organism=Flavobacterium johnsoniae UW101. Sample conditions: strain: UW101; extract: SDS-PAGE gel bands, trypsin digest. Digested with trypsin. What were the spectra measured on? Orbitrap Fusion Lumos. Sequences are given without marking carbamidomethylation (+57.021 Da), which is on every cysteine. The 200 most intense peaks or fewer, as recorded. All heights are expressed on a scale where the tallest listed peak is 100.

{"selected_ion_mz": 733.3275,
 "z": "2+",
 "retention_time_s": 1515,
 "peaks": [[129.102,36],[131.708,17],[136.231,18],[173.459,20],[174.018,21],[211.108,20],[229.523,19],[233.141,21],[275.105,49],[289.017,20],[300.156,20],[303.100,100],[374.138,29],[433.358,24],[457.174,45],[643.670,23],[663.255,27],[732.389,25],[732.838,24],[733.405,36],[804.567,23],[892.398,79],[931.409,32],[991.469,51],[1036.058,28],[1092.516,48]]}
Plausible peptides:
  [Acetyl]-MEATVTTANNDEK (0.90)
Precursor error: +0.1 ppm
Share of listed intensity explained: 51%
Bonds covered: 4 of 12
Taxon: Flavobacterium johnsoniae
Measured neutral mass: 1464.640 Da
Order not fixed by the main ion series: M1-E2, T6-K13
Interpreted peaks: 129.102: y1-H2O; 275.105: a2; 303.100: b2; 374.138: b3; 457.174: b4-H2O; 892.398: y8; 991.469: y9; 1092.516: y10